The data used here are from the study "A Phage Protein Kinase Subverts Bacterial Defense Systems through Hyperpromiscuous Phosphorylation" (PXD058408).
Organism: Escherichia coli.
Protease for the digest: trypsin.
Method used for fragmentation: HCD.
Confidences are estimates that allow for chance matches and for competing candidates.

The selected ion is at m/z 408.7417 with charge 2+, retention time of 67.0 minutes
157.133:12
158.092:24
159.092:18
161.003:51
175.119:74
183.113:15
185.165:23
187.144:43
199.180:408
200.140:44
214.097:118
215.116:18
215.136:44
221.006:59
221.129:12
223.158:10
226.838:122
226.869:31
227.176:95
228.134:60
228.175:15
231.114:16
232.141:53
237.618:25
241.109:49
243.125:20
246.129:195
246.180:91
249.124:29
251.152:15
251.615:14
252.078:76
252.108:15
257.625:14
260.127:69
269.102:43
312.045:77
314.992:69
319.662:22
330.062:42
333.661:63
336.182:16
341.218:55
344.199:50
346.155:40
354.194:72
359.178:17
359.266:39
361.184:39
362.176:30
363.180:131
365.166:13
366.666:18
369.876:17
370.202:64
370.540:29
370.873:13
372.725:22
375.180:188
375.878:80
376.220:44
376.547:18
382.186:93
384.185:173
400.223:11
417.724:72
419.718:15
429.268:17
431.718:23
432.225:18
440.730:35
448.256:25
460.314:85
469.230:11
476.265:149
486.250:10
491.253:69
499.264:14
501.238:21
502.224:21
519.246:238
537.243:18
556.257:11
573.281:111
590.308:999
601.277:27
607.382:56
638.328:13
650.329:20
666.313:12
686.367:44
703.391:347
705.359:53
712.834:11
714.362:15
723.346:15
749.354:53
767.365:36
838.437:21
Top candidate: ILNLMGR
Est. probability: 0.99
Modified residues: none
Molecular formula: C35H65N11O9S
Precursor mass error: +0.1 ppm
Explained intensity: 42%
Bonds covered: 6 of 6
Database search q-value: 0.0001
Fragment assignments: 158.092 (y1-NH3) | 175.119 (y1) | 199.180 (a2) | 200.140 (internal-LN-CO) | 215.116 (y2-NH3) | 227.176 (b2) | 228.134 (internal-LN) | 232.141 (y2) | 341.218 (b3) | 346.155 (y3-NH3) | 363.180 (y3) | 476.265 (y4) | 573.281 (y5-NH3) | 590.308 (y5) | 686.367 (y6-NH3) | 703.391 (y6)